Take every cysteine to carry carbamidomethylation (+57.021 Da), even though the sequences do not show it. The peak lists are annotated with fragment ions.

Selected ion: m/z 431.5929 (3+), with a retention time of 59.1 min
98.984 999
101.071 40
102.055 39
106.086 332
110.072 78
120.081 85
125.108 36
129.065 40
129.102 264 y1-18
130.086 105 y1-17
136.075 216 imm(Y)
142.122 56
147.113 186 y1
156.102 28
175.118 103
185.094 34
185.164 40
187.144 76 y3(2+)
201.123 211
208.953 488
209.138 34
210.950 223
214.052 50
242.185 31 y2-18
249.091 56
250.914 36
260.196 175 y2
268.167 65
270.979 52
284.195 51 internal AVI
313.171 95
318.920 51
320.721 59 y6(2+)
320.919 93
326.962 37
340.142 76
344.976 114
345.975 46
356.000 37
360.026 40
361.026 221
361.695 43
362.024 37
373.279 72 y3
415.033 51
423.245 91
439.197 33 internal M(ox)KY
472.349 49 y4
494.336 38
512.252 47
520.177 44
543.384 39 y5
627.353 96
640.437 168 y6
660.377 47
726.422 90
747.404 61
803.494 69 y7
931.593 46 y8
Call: LTM(ox)KYPAVILK
Estimated probability: 99%
Competing matches: none close
Modifications: oxidation on M3
Calculated monoisotopic mass: 1291.7574 Da
Share of listed intensity explained: 26%
Bonds covered: 8 of 10
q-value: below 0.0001
Protein match: FeS cluster formation protein (BATR1942_14250, A0ABM5M0W1)
Protein's organism: Bacillus atrophaeus
Observed mass: 1291.757 Da
Stretches of unproven order: L1-M3

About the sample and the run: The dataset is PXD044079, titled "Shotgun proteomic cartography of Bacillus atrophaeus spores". Derived from Bacillus atrophaeus ATCC 9372. Experimental condition: strain: ATCC 9372; material: spores; extract: SDS-PAGE single band, trypsin digest. The digest was prepared with trypsin. Instrument of acquisition: Q Exactive HF.